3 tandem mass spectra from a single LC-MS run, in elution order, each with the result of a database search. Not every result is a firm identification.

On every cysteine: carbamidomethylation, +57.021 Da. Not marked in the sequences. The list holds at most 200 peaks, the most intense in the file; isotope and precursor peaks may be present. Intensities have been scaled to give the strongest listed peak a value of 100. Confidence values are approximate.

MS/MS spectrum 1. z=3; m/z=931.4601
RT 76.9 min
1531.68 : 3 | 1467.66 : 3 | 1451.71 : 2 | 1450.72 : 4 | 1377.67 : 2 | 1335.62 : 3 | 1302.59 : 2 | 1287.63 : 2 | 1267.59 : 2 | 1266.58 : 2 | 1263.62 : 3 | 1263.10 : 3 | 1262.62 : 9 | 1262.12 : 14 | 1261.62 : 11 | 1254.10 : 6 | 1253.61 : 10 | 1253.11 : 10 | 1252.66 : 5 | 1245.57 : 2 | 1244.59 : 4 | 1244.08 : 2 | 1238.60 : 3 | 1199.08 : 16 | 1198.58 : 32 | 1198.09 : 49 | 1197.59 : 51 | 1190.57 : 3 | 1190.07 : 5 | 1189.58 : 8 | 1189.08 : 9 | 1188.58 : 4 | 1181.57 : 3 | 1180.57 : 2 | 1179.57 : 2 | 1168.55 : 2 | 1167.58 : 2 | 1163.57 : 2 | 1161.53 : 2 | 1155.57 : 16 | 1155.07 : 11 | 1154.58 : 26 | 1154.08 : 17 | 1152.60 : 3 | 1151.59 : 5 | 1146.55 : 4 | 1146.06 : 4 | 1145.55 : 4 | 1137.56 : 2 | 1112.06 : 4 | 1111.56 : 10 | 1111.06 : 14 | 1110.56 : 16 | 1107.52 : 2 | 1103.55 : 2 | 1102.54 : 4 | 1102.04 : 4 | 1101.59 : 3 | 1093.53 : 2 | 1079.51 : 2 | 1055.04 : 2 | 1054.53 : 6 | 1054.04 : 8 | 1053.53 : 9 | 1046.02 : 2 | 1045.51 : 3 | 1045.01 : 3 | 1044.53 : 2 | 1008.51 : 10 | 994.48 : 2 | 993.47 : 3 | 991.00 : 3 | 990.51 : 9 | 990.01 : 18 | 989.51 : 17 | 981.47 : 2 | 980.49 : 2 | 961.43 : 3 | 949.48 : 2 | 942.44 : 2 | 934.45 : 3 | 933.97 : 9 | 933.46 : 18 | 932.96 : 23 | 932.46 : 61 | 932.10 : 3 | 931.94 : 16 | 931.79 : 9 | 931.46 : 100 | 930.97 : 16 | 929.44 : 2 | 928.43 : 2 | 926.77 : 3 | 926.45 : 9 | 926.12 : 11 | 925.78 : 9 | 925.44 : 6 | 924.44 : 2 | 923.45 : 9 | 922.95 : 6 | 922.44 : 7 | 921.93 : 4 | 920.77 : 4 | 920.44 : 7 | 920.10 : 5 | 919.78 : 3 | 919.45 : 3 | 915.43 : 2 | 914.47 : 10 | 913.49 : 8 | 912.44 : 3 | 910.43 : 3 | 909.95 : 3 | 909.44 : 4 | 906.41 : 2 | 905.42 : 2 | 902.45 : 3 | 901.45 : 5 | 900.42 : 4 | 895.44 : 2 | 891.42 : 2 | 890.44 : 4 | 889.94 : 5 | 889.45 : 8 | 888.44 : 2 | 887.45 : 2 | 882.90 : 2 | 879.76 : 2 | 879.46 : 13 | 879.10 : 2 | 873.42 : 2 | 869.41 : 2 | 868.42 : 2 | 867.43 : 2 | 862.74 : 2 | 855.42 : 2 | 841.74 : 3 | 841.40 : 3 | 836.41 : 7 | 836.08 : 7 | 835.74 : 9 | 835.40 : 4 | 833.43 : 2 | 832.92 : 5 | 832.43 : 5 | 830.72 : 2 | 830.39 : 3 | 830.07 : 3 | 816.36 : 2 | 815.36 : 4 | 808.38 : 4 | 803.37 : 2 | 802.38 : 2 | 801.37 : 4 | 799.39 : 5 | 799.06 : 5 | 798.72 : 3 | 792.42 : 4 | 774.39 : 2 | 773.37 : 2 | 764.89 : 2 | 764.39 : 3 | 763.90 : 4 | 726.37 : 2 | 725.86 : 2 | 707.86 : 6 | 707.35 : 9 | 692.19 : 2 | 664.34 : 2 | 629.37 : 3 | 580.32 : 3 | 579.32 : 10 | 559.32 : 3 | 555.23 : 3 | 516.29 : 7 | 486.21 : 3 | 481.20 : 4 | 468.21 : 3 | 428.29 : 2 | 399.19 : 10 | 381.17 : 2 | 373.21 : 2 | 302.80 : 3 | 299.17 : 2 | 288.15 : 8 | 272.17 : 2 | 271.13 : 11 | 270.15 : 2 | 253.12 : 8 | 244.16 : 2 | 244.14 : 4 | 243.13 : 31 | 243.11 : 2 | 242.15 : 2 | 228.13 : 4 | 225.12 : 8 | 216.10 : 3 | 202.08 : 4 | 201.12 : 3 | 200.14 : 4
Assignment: (+42.01)-DLQSSNQLSNHISSLFREDQIYR (prob. 0.85)
Molecular formula: C119H186N36O42 | Precursor mass error: +2.1 ppm | Order taken from the database: S13-D19, Q20-R23
Peak identities:
201.12 → int LS
202.08 → int SN
216.10 → int QS
242.15 → int LQ
243.13 → a2
244.14 → a2 M+1
253.12 → b2-H2O
270.15 → int ISS-H2O
271.13 → b2
288.15 → int ISS
381.17 → b3-H2O
399.19 → b3
468.21 → b4-H2O
486.21 → b4
555.23 → b5-H2O
579.32 → y4
580.32 → y4 M+1
707.35 → y11++
707.86 → y11++ M+1
763.90 → y12++
815.36 → b7
816.36 → b7 M+1
832.43 → y13++
879.10 → y22+++
889.45 → y14++
924.44 → y15-NH3++
925.44 → parent-H2O+++
925.78 → parent-H2O+++ M+1
926.12 → parent-H2O+++ M+2
926.45 → parent-H2O+++ M+3
928.43 → b8
931.46 → parent+++
931.79 → parent+++ M+1
980.49 → y16-H2O++
989.51 → y16++
990.01 → y16++ M+1
990.51 → y16++ M+2
1044.53 → y17-H2O++
1045.01 → y17-NH3++
1045.51 → y17-NH3++ M+1
1046.02 → y17-NH3++ M+2
1053.53 → y17++
1054.04 → y17++ M+1
1102.04 → y18-NH3++
1102.54 → y18-NH3++ M+1
1107.52 → b19++
1110.56 → y18++
1111.06 → y18++ M+1
1111.56 → y18++ M+2
1112.06 → y18++ M+3
1145.55 → y19-NH3++
1146.06 → y19-NH3++ M+1
1154.08 → y19++
1154.58 → y19++ M+1
1188.58 → y20-H2O++
1189.08 → y20-NH3++
1189.58 → y20-NH3++ M+1
1197.59 → y20++
1198.09 → y20++ M+1
1198.58 → y20++ M+2
1199.08 → y20++ M+3
1253.11 → y21-NH3++
1253.61 → y21-NH3++ M+1
1254.10 → y21-NH3++ M+2
1261.62 → y21++
1262.12 → y21++ M+1
1262.62 → y21++ M+2
1266.58 → b11
1267.59 → b11 M+1

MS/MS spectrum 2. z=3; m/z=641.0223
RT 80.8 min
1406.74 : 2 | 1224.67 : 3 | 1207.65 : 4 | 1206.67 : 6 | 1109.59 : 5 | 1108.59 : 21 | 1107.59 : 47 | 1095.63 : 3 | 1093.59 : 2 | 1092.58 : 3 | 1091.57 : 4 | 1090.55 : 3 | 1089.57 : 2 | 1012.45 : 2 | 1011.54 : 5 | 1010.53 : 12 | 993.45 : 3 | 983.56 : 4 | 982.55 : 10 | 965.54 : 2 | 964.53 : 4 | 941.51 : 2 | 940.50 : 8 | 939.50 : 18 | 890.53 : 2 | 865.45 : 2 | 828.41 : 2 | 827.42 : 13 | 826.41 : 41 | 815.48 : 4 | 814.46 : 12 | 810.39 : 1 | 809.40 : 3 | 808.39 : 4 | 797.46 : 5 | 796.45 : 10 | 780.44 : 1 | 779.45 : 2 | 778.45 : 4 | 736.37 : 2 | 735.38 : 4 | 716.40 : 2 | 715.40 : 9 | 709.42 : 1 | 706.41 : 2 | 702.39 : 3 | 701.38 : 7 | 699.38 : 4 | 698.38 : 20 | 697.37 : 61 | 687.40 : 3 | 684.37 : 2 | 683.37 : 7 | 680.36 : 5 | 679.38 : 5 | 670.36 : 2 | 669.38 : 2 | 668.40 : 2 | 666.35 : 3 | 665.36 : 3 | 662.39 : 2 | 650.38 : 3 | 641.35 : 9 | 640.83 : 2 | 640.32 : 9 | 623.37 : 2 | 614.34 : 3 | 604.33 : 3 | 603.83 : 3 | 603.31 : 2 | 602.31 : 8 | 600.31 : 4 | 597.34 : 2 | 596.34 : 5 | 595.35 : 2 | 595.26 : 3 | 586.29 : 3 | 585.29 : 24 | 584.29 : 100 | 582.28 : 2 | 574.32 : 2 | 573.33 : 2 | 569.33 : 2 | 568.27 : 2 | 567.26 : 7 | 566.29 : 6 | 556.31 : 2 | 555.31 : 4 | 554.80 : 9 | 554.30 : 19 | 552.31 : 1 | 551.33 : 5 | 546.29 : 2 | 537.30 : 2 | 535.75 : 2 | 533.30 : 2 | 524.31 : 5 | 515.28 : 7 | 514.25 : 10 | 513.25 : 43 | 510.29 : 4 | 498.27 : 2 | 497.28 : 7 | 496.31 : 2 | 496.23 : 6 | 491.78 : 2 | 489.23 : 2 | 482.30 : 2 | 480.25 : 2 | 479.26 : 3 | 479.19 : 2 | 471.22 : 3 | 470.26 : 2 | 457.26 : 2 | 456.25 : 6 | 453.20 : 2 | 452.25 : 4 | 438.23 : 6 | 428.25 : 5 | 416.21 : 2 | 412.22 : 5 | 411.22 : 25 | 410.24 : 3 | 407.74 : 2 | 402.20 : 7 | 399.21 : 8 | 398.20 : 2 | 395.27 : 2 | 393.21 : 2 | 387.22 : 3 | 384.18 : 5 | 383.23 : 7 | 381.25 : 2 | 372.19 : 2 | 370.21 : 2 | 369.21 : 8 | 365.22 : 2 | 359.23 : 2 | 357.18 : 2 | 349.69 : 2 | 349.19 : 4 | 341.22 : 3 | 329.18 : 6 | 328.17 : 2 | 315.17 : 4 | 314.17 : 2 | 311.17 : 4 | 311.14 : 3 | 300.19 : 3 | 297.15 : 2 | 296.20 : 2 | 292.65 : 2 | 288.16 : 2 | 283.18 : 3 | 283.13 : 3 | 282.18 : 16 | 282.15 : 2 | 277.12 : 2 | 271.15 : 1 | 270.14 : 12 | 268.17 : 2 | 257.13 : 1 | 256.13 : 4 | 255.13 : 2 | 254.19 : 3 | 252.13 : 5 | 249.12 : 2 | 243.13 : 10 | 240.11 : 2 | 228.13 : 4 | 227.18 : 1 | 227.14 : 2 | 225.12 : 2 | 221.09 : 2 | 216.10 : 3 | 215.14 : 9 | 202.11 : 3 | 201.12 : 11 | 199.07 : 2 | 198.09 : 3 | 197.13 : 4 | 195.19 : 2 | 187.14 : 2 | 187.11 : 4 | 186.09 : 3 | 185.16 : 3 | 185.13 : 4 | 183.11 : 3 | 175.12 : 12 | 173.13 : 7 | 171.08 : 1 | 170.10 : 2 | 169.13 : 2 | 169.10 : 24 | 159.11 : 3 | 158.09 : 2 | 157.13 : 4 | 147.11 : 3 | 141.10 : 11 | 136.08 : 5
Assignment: ISSVQSIVPALEIANAH(+15.99)R (prob. 0.75)
Peak identities:
141.10 → int PA-CO
157.13 → int AL-CO
158.09 → y1-NH3
159.11 → int SV-CO
169.10 → int PA
169.13 → int VP-CO
170.10 → int PA M+1
173.13 → a2
175.12 → y1
183.11 → b2-H2O
185.13 → int AL
186.09 → int AN
187.11 → int SV
197.13 → int VP
198.09 → int QS-H2O
201.12 → b2
215.14 → int LE-CO
216.10 → int QS
225.12 → int LE-H2O
228.13 → int VQ
243.13 → int LE
268.17 → int VPA
270.14 → b3-H2O
271.15 → b3-H2O M+1
282.18 → int PAL
288.16 → b3
292.65 → y5++
297.15 → int SVQ-H2O
300.19 → int SIV
311.17 → int QSI-H2O
314.17 → int ALE
315.17 → int SVQ
328.17 → y2
329.18 → int QSI
349.19 → y6++
349.69 → y6++ M+1
359.23 → a4
369.21 → b4-H2O
370.21 → b4-H2O M+1
381.25 → int IVPA
387.22 → b4
399.21 → y3
402.20 → int SSVQ
411.22 → int PALE
412.22 → int PALE M+1
428.25 → int VQSI
496.23 → y4-NH3
497.28 → b5-H2O
513.25 → y4
514.25 → y4 M+1
515.28 → b5
524.31 → int PALEI
554.30 → y10++
554.80 → y10++ M+1
567.26 → y5-NH3
568.27 → y5-NH3 M+1
584.29 → y5
585.29 → y5 M+1
595.35 → int PALEIA
602.31 → b6
603.31 → b6 M+1
603.83 → y11++
697.37 → y6
698.38 → y6 M+1
699.38 → y6 M+2
715.40 → b7
716.40 → b7 M+1
796.45 → b8-H2O
797.46 → b8-H2O M+1
808.39 → y7-H2O
809.40 → y7-H2O M+1
810.39 → y7-H2O M+2
814.46 → b8
826.41 → y7
827.42 → y7 M+1
865.45 → b17-NH3++
939.50 → y8
940.50 → y8 M+1
941.51 → y8 M+2
964.53 → b10-H2O
965.54 → b10-H2O M+1
982.55 → b10
983.56 → b10 M+1
1010.53 → y9
1011.54 → y9 M+1
1089.57 → y10-H2O
1090.55 → y10-NH3
1095.63 → b11
1107.59 → y10
1108.59 → y10 M+1
1109.59 → y10 M+2
1206.67 → y11
1207.65 → b12-NH3
1224.67 → b12

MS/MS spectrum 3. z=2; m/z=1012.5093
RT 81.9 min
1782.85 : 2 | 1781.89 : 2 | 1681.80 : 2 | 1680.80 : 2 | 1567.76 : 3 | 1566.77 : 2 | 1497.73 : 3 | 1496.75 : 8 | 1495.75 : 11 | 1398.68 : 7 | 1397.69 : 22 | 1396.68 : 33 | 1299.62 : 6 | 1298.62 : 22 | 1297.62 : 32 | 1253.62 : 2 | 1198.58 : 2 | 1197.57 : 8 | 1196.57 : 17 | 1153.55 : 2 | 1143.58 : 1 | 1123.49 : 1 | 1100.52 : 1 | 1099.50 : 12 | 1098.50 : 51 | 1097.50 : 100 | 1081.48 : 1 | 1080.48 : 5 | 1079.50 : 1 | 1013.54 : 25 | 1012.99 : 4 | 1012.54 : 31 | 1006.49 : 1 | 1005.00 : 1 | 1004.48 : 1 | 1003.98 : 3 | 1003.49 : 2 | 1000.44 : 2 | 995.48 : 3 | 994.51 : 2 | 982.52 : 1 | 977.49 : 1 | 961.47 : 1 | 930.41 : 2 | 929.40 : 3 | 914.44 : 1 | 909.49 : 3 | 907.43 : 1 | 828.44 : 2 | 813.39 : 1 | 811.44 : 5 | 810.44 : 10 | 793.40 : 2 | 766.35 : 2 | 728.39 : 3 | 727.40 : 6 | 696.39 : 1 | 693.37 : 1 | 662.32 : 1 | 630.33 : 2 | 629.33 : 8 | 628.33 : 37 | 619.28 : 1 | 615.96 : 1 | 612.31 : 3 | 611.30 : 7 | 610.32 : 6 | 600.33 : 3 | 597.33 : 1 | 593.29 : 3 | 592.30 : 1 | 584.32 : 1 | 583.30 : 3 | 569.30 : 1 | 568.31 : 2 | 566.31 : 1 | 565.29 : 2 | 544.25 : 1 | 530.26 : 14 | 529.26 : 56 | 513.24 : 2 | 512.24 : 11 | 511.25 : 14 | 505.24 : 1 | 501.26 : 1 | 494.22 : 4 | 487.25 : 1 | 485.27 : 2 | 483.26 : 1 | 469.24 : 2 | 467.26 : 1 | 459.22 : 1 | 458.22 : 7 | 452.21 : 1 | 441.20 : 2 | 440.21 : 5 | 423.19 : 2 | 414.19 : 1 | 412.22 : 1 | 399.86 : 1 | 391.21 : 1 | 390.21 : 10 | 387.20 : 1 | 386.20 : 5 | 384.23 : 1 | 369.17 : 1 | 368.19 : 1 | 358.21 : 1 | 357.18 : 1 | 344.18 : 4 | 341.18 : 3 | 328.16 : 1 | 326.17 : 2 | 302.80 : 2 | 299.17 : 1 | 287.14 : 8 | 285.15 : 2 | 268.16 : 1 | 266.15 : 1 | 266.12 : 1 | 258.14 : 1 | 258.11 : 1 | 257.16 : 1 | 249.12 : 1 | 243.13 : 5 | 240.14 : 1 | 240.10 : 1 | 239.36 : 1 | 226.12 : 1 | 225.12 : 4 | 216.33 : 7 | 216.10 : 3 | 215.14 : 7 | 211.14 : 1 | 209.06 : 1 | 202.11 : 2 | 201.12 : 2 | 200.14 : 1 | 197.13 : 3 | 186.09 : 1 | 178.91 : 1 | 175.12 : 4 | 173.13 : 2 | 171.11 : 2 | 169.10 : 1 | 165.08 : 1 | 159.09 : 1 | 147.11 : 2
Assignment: (+42.01)-TVTNAVVTVPAYFNDSQR (prob. 0.85)
Molecular formula: C89H138N24O30 | Precursor mass error: +1.5 ppm | Order taken from the database: T1-V2, S16-Q17
Peak identities:
169.10 → int PA
171.11 → int AV
173.13 → int VT-CO
175.12 → y1
186.09 → int NA
197.13 → int VP
201.12 → int VT
215.14 → a2
216.10 → int TN
225.12 → b2-H2O
243.13 → b2
268.16 → int VPA
285.15 → int NAV
287.14 → int TNA
326.17 → b3-H2O
344.18 → b3
384.23 → int NAVV
386.20 → int VTNA
390.21 → y3
391.21 → y3 M+1
440.21 → b4-H2O
441.20 → b4-NH3
458.22 → b4
459.22 → b4 M+1
505.24 → y4
511.25 → b5-H2O
512.24 → b5-NH3
513.24 → b5-NH3 M+1
529.26 → b5
530.26 → b5 M+1
600.33 → a6
610.32 → b6-H2O
611.30 → b6-NH3
612.31 → b6-NH3 M+1
619.28 → y5
628.33 → b6
629.33 → b6 M+1
727.40 → b7
766.35 → y6
810.44 → b8-H2O
811.44 → b8-H2O M+1
828.44 → b8
909.49 → b9-H2O
929.40 → y7
930.41 → y7 M+1
1000.44 → y8
1003.98 → parent-NH3++
1080.48 → y9-NH3
1097.50 → y9
1098.50 → y9 M+1
1099.50 → y9 M+2
1100.52 → y9 M+3
1196.57 → y10
1197.57 → y10 M+1
1198.58 → y10 M+2
1297.62 → y11
1298.62 → y11 M+1
1299.62 → y11 M+2
1396.68 → y12
1397.69 → y12 M+1
1495.75 → y13
1496.75 → y13 M+1
1781.89 → y16

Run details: Sample source (organism): Mus musculus. The digesting enzyme was trypsin. Fragmentation mode: HCD.